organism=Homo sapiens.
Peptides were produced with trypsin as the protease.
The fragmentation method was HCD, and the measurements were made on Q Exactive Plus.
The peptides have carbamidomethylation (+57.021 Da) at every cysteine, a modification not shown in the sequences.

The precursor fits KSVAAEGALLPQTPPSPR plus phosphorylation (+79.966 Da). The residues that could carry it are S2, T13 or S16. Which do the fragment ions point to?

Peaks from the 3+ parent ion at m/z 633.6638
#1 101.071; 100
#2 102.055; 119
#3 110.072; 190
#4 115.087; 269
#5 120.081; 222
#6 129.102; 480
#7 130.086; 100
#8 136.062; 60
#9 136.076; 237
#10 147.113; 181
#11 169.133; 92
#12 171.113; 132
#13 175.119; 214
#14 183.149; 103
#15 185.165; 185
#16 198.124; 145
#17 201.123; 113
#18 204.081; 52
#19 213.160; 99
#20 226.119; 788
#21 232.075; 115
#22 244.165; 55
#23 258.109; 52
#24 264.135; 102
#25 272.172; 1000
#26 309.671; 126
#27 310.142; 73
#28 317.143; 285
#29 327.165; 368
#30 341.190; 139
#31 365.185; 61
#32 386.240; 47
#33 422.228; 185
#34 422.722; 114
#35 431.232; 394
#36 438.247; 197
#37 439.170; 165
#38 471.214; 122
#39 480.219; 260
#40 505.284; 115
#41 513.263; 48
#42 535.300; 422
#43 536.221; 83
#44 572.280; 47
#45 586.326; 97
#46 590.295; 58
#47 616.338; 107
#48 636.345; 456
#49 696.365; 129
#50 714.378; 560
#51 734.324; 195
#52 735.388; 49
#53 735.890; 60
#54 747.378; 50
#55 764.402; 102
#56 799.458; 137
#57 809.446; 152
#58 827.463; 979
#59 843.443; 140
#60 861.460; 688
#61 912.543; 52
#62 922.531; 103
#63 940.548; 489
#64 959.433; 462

The position is S16, as in KSVAAEGALLPQTPPS[+79.9663]PR. Ion(s) y5^2+ at 317.143, y3 at 439.170 and y4 at 536.221: match for S16, no match for T13. The modification must be on S16, not on S2, to fit b8 at 714.378, b9 at 827.463 and b10 at 940.548.

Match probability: 99%
Explained peaks: 272.17 -> y2 | 827.46 -> b9 | 226.12 -> int PQ | 861.46 -> y8-98 | 714.38 -> b8 | 940.55 -> b10 | 959.43 -> y8 | 636.35 -> y6-98 | 535.30 -> y5-98 | 431.23 -> y8-98^2+ | 327.17 -> int PQT | 317.14 -> y5^2+ | 480.22 -> y8^2+ | 175.12 -> y1 | 438.25 -> y4-98 | 734.32 -> y6 | 439.17 -> y3 | 809.45 -> b9-18 | 198.12 -> b2-18 | 341.19 -> y3-98 | 171.11 -> int VA | 696.37 -> b8-18 | 471.21 -> y8-18^2+ | 102.06 -> E immonium | 922.53 -> b10-18 | 764.40 -> y7-98 | 101.07 -> Q immonium | 536.22 -> y4 | 258.11 -> int AEG | 386.24 -> b4